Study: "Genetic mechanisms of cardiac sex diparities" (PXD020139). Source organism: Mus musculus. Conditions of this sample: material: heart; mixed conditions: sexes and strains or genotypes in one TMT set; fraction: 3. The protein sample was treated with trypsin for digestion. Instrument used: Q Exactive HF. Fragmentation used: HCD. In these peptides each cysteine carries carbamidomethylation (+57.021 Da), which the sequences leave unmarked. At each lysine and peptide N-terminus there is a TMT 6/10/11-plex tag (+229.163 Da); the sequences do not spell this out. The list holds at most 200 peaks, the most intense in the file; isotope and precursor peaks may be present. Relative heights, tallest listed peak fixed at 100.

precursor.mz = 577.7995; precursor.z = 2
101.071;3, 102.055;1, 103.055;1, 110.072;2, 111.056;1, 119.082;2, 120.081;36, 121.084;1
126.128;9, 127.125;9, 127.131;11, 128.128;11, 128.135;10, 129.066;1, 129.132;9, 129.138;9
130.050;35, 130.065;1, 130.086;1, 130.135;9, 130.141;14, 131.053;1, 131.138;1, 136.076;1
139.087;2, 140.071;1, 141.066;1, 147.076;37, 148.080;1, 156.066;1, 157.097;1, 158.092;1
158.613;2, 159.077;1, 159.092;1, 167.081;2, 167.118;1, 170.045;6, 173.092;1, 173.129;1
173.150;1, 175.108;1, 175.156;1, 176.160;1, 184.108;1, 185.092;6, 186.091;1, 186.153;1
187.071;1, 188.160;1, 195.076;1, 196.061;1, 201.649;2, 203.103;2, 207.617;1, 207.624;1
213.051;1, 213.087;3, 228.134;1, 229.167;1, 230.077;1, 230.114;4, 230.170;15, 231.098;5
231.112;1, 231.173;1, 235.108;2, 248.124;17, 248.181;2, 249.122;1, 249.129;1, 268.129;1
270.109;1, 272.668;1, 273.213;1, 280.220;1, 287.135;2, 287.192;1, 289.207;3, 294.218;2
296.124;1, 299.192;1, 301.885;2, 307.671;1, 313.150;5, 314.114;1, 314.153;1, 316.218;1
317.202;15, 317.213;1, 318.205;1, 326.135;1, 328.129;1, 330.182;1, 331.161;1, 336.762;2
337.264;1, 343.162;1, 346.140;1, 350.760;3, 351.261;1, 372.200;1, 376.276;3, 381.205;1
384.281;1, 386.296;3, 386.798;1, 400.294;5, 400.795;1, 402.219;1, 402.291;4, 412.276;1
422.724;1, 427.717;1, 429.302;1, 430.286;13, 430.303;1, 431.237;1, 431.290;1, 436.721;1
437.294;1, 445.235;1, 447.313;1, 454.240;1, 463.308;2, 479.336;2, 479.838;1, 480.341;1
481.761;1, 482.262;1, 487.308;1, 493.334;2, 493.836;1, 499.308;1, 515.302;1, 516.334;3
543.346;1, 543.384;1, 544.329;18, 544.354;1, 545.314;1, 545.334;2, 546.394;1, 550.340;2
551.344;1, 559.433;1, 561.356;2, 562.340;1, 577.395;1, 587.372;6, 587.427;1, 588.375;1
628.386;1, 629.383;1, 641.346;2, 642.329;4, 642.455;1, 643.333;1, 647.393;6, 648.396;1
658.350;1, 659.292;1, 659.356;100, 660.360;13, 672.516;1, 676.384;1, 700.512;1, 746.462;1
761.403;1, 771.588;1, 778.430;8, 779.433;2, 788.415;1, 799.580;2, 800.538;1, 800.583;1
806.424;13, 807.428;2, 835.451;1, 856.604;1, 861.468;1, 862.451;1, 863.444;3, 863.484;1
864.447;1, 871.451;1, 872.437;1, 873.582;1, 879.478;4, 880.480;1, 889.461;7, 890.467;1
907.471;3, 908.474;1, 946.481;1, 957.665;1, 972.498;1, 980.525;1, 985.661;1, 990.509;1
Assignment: SLNDFTTQ
Chance of being right: 99%
Mods: only the fixed ones; Calculated monoisotopic mass: 1153.5818 Da; Precursor error: +2.3 ppm; Matched intensity: 71%; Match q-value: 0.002; Species: Mus musculus; Observed mass: 1153.584 Da; Specificity: one end was not made by the enzyme
Peak labels: y(1)+ (147.076); y(2)+ (248.124); b(1)+ (317.202); b(2)+ (430.286); b(3)+ (544.329); b(4)+ (659.356); b(5)+ (806.424); b(6)+ (907.471); y(1)-H2O+ (129.066); y(2)-H2O+ (230.114); y(2)-NH3+ (231.098); y(3)-H2O+ (331.161); b(2)-H2O+ (412.276); b(4)-H2O+ (641.346); b(4)-NH3+ (642.329); b(5)-H2O+ (788.415); b(6)-H2O+ (889.461); b(7)-H2O+ (990.509); a(1)+ (289.207); a(2)+ (402.291); a(3)+ (516.334); a(5)+ (778.430); a(6)+ (879.478); internal-TT-CO (175.108); internal-TT-H2O (185.092); internal-TT (203.103); internal-LN (228.134); internal-ND (230.077); internal-FT-H2O (231.112); internal-FT (249.122); internal-LND (343.162); imm Q (101.071); imm F (120.081); intact tag (230.170); reporter ion (126.128); reporter ion (127.125); reporter ion (127.131); reporter ion (128.128); reporter ion (128.135); reporter ion (129.132); reporter ion (129.138); reporter ion (130.135); reporter ion (130.141); reporter ion (131.138); imm F isotope (121.084); y(1)+ isotope (148.080); intact tag isotope (231.173); y(2)+ isotope (249.129); b(1)+ isotope (318.205); b(2)+ isotope (431.290); b(3)+ isotope (545.334); b(4)-NH3+ isotope (643.333); b(4)+ isotope (660.360); a(5)+ isotope (779.433); b(5)+ isotope (807.428); a(6)+ isotope (880.480); b(6)-H2O+ isotope (890.467); b(6)+ isotope (908.474)